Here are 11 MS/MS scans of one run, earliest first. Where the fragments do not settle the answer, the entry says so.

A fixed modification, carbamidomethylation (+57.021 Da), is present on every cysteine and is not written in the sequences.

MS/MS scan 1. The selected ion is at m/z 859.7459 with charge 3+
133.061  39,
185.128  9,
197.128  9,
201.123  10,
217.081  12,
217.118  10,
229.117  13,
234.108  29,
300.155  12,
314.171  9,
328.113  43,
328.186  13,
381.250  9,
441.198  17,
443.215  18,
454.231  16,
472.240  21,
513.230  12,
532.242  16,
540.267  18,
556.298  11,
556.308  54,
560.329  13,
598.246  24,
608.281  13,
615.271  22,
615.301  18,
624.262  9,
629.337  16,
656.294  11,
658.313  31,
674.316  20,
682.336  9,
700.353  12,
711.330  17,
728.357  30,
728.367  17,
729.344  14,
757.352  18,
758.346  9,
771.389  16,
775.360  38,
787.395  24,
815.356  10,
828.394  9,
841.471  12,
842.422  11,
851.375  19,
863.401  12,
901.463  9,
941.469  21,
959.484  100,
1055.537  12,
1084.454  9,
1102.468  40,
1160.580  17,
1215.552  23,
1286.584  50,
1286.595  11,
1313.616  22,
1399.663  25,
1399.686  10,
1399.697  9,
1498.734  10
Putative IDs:
- LAPVYGDAATPDDLVVEGGVDTTSTN (high)
Molecular formula: C110H173N27O44 | Calculated mass: 2576.2130 Da | Precursor error: +1.1 ppm | Cleavage: one end was not made by the enzyme
Fragment ions: 133.06 y1+, 185.13 b2+, 217.08 y2-NH3+, 234.11 y2+, 328.11 PDD internal, 328.19 DLV internal, 381.25 b4+, 441.20 PDDL internal, 443.22 DDLV internal, 532.24 PVYGD internal, 540.27 PDDLV internal, 787.40 b8+, 851.38 y9+, 941.47 b10-H2O+, 959.48 b10+, 1286.60 b13+, 1399.66 b14+, 1498.73 b15+

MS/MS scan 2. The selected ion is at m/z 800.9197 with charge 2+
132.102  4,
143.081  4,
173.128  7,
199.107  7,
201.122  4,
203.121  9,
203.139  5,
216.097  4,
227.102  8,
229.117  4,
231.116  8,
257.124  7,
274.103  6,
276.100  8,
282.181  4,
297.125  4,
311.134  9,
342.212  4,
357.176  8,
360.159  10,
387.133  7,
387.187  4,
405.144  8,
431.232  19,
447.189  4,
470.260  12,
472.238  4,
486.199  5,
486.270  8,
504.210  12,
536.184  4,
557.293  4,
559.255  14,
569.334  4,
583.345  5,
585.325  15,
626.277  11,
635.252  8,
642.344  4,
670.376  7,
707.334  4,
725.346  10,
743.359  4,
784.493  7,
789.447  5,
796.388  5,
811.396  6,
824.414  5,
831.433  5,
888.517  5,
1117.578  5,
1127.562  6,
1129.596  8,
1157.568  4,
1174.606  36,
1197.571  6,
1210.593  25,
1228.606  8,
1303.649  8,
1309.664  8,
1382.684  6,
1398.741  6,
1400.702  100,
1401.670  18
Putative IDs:
- SIPEGGGDVNINTVTK (moderate)
Fragment ions: 173.13 a2+, 201.12 b2+, 789.45 y7+, 888.52 y8+, 1117.58 y11+, 1174.61 y12+, 1303.65 y13+, 1382.68 y14-H2O+, 1400.70 y14+

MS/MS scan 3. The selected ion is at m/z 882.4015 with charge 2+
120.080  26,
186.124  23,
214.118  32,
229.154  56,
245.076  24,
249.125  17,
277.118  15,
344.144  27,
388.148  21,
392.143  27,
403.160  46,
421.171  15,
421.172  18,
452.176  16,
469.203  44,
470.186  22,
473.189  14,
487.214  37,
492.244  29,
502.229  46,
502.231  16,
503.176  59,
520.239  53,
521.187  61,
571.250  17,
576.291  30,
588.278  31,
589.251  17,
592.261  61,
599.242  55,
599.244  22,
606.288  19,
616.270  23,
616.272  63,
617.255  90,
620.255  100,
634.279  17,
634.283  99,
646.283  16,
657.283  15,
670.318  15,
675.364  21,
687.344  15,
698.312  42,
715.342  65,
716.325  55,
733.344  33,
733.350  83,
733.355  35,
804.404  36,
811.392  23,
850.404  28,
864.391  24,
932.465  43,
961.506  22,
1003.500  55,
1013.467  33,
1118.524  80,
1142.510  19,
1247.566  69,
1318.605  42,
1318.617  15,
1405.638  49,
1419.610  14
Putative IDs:
- GETASAEDAQEVCGAIR (very high)
Molecular formula: C69H114N22O30S | Calculated mass: 1762.7792 Da | Precursor error: +5.2 ppm | Cleavage: one end was not made by the enzyme
Fragment ions: 576.29 y5+, 675.36 y6+, 804.40 y7+, 932.47 y8+, 1003.50 y9+, 1118.52 y10+, 1247.57 y11+, 1318.61 y12+, 1405.64 y13+

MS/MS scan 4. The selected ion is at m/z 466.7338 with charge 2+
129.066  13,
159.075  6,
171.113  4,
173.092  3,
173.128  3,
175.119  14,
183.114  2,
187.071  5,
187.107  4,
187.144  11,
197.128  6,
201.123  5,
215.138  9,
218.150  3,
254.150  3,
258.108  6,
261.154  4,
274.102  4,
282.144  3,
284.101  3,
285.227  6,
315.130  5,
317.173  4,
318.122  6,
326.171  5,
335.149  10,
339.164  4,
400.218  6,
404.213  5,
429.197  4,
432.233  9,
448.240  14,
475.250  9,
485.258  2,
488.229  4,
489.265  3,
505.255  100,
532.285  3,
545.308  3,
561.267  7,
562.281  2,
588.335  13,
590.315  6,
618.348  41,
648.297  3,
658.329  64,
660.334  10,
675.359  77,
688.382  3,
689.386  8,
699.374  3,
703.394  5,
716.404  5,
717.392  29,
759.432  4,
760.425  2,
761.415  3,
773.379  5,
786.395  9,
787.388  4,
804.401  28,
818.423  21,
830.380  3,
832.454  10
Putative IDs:
- GAEGIGLCR (very high)
Molecular formula: C37H65N13O13S | Calculated mass: 931.4546 Da | Precursor error: -1.6 ppm | Cleavage: one end was not made by the enzyme
Fragment ions: 129.07 b2+, 159.08 EG-CO internal, 171.11 GI internal, 175.12 y1+, 187.07 EG internal, 258.11 b3+, 315.13 b4+, 318.12 y2-NH3+, 335.15 y2+, 488.23 y4-NH3+, 505.26 y4+, 658.33 y6-NH3+, 675.36 y6+, 786.40 y7-H2O+, 804.40 y7+

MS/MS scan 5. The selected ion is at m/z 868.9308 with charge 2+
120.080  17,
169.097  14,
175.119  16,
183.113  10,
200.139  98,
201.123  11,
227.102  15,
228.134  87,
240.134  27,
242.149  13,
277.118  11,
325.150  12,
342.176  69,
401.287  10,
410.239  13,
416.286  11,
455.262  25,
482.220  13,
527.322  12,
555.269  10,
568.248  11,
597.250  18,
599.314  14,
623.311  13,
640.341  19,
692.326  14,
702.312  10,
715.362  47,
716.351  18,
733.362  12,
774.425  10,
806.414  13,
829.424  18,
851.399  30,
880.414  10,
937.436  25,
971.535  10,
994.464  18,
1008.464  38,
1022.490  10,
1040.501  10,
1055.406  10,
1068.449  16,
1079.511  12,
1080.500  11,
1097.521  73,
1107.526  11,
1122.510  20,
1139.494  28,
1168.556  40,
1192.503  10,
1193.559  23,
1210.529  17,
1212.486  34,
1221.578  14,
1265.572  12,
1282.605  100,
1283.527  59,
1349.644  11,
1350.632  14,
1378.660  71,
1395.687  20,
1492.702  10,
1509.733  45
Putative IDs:
- NINLNAGSTHPESLQAA (high)
Molecular formula: C72H117N23O27 | Calculated mass: 1735.8489 Da | Precursor error: -1.1 ppm | Cleavage: one end was not made by the enzyme
Fragment ions: 183.11 SL-H2O internal, 200.14 a2+, 201.12 SL internal, 227.10 PE internal, 228.13 b2+, 242.15 LQ internal, 325.15 b3-NH3+, 342.18 b3+, 455.26 b4+, 623.31 b6-NH3+, 640.34 b6+, 715.36 y7+, 716.35 b14-NH3++, 1022.49 b10+, 1040.50 y10+, 1079.51 y11-H2O+, 1080.50 y11-NH3+, 1097.52 y11+, 1168.56 y12+, 1265.57 y13-NH3+, 1282.61 y13+, 1378.66 y14-NH3+, 1395.69 y14+, 1492.70 y15-NH3+, 1509.73 y15+

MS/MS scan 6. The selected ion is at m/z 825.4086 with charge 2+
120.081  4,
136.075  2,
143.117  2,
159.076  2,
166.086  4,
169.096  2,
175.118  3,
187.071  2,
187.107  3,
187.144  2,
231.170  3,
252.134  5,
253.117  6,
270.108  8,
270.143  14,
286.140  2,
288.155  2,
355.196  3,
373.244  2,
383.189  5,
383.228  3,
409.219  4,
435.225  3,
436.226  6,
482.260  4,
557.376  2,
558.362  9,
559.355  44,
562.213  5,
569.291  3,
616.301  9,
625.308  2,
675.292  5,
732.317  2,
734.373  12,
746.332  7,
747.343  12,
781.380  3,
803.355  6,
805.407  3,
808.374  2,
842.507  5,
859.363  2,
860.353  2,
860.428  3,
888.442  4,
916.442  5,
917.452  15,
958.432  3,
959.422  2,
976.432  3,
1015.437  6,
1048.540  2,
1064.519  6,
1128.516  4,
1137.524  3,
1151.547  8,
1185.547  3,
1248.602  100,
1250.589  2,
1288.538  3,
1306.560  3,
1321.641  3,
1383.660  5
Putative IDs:
- ISQSGETMDTIQAIR (very low)
Fragment ions: 175.12 y1+, 1048.54 y9+, 1321.64 y12+

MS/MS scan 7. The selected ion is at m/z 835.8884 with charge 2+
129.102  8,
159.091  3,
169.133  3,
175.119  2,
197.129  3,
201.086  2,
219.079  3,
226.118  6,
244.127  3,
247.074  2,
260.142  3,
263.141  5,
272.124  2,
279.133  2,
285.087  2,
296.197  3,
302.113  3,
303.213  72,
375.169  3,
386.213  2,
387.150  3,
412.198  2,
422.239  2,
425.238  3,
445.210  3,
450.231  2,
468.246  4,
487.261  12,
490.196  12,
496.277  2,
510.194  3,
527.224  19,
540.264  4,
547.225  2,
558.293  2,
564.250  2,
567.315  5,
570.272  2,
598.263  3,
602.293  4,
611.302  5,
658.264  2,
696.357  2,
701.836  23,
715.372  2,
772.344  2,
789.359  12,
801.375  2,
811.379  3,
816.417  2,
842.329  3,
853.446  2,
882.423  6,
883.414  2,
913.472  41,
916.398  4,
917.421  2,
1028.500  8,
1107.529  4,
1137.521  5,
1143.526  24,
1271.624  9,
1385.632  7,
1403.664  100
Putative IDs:
- EAAPVVEDAPQWDML (high)
Molecular formula: C74H111N17O25S | Calculated mass: 1669.7658 Da | Precursor error: -2.1 ppm | Cleavage: one end was not made by the enzyme
Fragment ions: 159.09 immonium W, 201.09 b2+, 244.13 a3+, 263.14 y2+, 272.12 b3+, 450.23 b5-H2O+, 468.25 b5+, 564.25 y4+, 567.32 b6+, 696.36 b7+, 789.36 y6+, 811.38 b8+, 882.42 b9+, 1107.53 b11+

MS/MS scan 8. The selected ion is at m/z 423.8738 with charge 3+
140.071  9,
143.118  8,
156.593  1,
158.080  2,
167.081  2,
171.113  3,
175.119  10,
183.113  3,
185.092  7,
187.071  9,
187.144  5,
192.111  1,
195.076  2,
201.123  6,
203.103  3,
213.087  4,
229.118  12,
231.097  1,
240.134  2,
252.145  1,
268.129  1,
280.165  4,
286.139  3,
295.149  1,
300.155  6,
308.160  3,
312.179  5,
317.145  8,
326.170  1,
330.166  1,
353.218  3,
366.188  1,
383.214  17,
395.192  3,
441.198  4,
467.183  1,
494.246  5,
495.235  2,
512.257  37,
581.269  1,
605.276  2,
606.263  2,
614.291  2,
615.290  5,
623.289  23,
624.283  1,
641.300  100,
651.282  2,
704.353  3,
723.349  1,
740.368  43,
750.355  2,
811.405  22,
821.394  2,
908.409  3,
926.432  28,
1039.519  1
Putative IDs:
- ETLDAVEEAHR (very high)
Molecular formula: C52H84N16O21 | Calculated mass: 1268.5997 Da | Precursor error: -0.1 ppm | Cleavage: one end was not made by the enzyme
Fragment ions: 143.12 AV-CO internal, 156.59 y2++, 171.11 AV internal, 175.12 y1+, 187.07 DA internal, 192.11 y3++, 201.12 LD-CO internal, 203.10 a2+, 213.09 b2-H2O+, 229.12 LD internal, 231.10 b2+, 286.14 DAV internal, 295.15 y2-NH3+, 300.16 LDA internal, 312.18 y2+, 326.17 b3-H2O+, 330.17 TLD internal, 366.19 y3-NH3+, 383.21 y3+, 441.20 b4-H2O+, 494.25 y4-H2O+, 495.24 y4-NH3+, 512.26 y4+, 623.29 y5-H2O+, 641.30 y5+, 740.37 y6+, 811.41 y7+, 926.43 y8+, 1039.52 y9+

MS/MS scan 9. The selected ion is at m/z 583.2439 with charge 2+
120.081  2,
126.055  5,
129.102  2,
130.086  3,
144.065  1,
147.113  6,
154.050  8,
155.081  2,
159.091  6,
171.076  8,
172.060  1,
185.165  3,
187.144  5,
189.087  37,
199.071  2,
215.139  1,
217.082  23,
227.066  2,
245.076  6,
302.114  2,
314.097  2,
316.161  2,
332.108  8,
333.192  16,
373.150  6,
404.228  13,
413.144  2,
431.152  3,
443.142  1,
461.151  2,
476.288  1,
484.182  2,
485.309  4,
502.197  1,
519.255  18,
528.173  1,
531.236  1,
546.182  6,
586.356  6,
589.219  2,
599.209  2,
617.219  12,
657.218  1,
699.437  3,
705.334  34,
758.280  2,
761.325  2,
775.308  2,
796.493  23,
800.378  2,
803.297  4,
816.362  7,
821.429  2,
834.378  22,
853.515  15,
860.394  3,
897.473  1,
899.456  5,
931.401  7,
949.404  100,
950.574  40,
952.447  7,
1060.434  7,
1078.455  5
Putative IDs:
- SEDEWDAWK (very high)
Molecular formula: C52H68N12O19 | Calculated mass: 1164.4724 Da | Precursor error: +0.8 ppm | Cleavage: one end was not made by the enzyme
Fragment ions: 129.10 y1-H2O+, 130.09 y1-NH3+, 147.11 y1+, 159.09 immonium W, 189.09 a2+, 199.07 b2-H2O+, 217.08 b2+, 227.07 ED-H2O internal, 245.08 ED internal, 302.11 WD internal, 314.10 b3-H2O+, 316.16 y2-NH3+, 332.11 b3+, 333.19 y2+, 373.15 WDA internal, 404.23 y3+, 413.14 DEW-H2O internal, 431.15 DEW internal, 443.14 b4-H2O+, 461.15 b4+, 519.26 y4+, 546.18 DEWD internal, 705.33 y5+, 816.36 y6-H2O+, 834.38 y6+, 931.40 y7-H2O+, 949.40 y7+, 1060.43 y8-H2O+, 1078.46 y8+

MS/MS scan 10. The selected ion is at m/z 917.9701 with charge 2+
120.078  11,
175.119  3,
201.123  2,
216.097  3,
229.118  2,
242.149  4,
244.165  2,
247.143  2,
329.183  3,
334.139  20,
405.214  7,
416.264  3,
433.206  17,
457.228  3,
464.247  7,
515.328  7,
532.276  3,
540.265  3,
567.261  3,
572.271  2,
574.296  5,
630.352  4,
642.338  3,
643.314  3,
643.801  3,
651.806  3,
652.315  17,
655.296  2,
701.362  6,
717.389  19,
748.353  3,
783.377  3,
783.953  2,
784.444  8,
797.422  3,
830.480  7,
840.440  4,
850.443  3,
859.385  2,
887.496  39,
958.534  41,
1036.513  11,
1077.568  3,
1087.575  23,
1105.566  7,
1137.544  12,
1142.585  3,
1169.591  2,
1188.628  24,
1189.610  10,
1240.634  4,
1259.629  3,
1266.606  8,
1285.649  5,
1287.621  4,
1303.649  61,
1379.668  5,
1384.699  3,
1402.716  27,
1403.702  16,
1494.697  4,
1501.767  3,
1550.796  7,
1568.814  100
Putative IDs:
- GALVDLETGEYIGDQVR (moderate)
Fragment ions: 175.12 y1+, 242.15 b3+, 574.30 y5+, 850.44 y7+, 1036.51 y9+, 1137.54 y10+, 1266.61 y11+, 1379.67 y12+, 1494.70 y13+

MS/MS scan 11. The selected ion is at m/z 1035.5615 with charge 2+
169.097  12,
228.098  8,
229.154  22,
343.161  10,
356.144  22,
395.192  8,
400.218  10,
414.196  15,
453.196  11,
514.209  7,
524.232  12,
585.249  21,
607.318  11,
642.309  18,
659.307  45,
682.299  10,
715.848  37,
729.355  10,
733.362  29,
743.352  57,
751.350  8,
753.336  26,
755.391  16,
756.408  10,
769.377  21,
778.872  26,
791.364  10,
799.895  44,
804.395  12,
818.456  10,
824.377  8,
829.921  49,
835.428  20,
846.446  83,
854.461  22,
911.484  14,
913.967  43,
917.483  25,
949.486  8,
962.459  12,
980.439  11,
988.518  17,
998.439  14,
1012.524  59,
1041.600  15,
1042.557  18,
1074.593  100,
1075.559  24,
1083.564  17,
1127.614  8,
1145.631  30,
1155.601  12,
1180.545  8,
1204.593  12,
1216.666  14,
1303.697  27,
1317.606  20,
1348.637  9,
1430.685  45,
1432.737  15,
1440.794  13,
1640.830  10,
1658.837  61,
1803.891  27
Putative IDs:
- AAAEEGLLVGISSGAALAGTAAVA (low)
Fragment ions: 343.16 b4+, 642.31 b7+, 755.39 b8+, 854.46 b9+, 911.48 b10+

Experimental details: Organism: Schaalia odontolytica. Cells grown 24 h in BHI; SDS boiling, freeze-thaw and washes to purify cell walls; mutanolysin release of cell wall proteins; FASP trypsin digestion; C18 cleanup; nanoLC-MS/MS on Orbitrap Fusion. Sample conditions: material: cell wall; medium: brain heart infusion (BHI) broth; time: 24 h growth; extract: mutanolysin-released cell wall proteins. Protease for the digest: trypsin. Acquisition was done on Orbitrap Fusion.